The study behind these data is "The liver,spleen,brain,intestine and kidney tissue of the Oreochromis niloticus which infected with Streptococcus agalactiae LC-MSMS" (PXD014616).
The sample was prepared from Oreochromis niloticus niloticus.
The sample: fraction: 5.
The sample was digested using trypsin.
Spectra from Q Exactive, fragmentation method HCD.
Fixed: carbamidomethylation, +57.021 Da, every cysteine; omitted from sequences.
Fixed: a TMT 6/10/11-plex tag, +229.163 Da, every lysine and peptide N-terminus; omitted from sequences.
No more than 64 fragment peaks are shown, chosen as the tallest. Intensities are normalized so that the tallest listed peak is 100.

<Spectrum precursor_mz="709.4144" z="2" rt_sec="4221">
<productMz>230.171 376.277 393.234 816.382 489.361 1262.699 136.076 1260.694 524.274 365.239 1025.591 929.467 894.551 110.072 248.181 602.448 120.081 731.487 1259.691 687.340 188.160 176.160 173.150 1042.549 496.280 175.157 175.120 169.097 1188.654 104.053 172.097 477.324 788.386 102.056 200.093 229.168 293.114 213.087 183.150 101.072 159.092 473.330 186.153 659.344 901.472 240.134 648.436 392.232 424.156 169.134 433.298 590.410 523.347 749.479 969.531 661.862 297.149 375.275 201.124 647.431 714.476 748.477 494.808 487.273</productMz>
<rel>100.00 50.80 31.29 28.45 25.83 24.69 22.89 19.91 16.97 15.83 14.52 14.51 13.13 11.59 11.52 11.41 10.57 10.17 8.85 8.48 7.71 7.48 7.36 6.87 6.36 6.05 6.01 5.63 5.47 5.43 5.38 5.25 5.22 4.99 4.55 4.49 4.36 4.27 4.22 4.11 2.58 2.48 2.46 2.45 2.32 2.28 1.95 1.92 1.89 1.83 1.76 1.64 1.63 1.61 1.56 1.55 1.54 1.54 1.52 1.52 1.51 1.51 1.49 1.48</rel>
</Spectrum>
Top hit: YMYEILK
Estimated probability: 0.50
Next best: YMYELLK - 0.50
Leucine and isoleucine cannot be told apart here.
Fragment annotation (top candidate):
  376.277 y1
  489.361 y2
  602.448 y3
  731.487 y4
  894.551 y5
  1025.591 y6
  393.234 b1
  524.274 b2
  687.340 b3
  816.382 b4
  929.467 b5
  1042.549 b6
  365.239 a1
  496.280 a2
  659.344 a3
  788.386 a4
  901.472 a5
  293.114 internal YE
  424.156 internal MYE
  102.056 immonium E
  104.053 immonium M
  136.076 immonium Y
  230.171 whole tag